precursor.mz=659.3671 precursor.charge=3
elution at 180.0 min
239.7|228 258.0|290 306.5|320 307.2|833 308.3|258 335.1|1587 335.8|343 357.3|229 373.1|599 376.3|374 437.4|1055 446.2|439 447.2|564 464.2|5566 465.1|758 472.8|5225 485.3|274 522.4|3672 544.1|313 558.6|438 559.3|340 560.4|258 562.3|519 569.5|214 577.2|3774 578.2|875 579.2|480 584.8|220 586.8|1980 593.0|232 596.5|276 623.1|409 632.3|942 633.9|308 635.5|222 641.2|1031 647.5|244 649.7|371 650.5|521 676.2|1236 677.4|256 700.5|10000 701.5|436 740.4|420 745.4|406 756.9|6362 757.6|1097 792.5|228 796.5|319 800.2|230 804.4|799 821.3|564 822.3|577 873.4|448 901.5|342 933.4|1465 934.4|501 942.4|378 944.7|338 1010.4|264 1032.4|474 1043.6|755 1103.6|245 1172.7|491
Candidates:
#1 [TMT6plex]-AAFILQAVEQVIEC[Carbamidomethyl]R: 99%
Modifications: a TMT 6/10/11-plex tag on the N-terminus and carbamidomethylation on C14
Calculated monoisotopic mass: 1975.0764 Da
Share of listed intensity explained: 76%
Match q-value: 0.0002
From protein: RBR-type E3 ubiquitin transferase (PAPYR_10359, A0ABQ8UBV6)
Protein's organism: Paratrimastix pyriformis
Measured neutral mass: 1975.079 Da
Peak assignments: 335.1 y2, 437.4 b6²⁺, 446.2 y3-H2O, 464.2 y3, 465.1 y3+i, 472.8 b7²⁺, 522.4 b8²⁺, 559.3 y4-H2O, 577.2 y4, 578.2 y4+i, 586.8 b9²⁺, 632.3 b4, 676.2 y5, 677.4 y5+i, 700.5 b11²⁺, 745.4 b5, 756.9 b12²⁺, 804.4 y6, 901.5 b14²⁺, 933.4 y7, 934.4 y7+i, 1032.4 y8, 1043.6 b8, 1103.6 y9, 1172.7 b9

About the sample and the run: Biological source: Paratrimastix pyriformis. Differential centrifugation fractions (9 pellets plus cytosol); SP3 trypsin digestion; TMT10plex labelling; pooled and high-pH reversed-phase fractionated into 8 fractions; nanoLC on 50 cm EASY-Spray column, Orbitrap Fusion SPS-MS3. Proteins were cut into peptides with trypsin. Tandem mass spectra were obtained on Orbitrap Fusion by means of CID fragmentation. Fragments were measured at unit resolution, so match them within 0.5 m/z.